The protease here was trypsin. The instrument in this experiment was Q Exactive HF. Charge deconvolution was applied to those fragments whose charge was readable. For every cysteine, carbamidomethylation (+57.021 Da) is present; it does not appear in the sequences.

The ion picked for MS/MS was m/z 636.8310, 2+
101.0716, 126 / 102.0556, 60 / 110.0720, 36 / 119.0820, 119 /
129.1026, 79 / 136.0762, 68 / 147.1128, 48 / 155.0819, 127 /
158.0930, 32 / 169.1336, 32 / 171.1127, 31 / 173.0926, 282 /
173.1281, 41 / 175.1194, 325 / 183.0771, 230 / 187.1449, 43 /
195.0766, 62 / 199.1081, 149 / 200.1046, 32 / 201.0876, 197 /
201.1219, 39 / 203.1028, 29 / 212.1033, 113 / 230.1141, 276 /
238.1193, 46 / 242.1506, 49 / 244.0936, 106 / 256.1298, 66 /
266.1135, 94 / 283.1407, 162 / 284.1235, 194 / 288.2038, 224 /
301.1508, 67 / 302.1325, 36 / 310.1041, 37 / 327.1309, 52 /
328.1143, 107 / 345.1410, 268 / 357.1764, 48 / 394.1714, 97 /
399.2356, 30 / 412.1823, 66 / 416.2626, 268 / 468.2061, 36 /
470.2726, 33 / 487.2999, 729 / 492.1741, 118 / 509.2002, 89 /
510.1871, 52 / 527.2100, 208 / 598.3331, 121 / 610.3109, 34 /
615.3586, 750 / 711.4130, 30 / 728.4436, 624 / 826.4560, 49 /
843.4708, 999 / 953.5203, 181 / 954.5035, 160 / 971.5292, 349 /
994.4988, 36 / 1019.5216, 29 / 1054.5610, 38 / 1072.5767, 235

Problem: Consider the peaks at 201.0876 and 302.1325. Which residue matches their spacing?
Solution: The spacing comes out at 101.0449. That corresponds to threonine (T), residue mass 101.0477.

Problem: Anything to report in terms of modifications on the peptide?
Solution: No, none to report.

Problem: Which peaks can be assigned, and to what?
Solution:
843.4708  y7
615.3586  y5
487.2999  y4
728.4436  y6
971.5292  y8
175.1194  y1
173.0926  a2
230.1141  TQ internal
345.1410  TQD internal
416.2626  y3
1072.5767  y9
183.0771  b2-H2O
288.2038  y2
527.2100  b5-H2O
201.0876  b2
284.1235  b3-H2O
953.5203  y8-H2O
283.1407  ATQ-H2O internal
954.5035  y8-NH3
101.0716  immonium Q
598.3331  y5-NH3
212.1033  TQ-H2O internal
244.0936  QD internal
301.1508  ATQ internal
412.1823  b4-H2O
102.0556  a1
327.1309  TQD-H2O internal
242.1506  LQ internal
357.1764  QDL internal
1054.5610  y9-H2O
302.1325  b3
470.2726  y4-NH3
158.0930  y1-NH3
200.1046  QA internal
711.4130  y6-NH3
399.2356  y3-NH3

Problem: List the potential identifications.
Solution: EATQDLQAQLR - 99%

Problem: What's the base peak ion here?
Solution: Identity of m/z 843.4708: y7 - the last 7 residues (DLQAQLR), charge 1+.

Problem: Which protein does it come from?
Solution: V-type proton ATPase catalytic subunit A (SMACR_07533, A0A8S8ZUJ3), residues 785 to 795.

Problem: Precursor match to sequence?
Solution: The error is +0.4 ppm, given a calculated m/z of 636.8308.

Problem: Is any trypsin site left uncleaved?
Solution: No.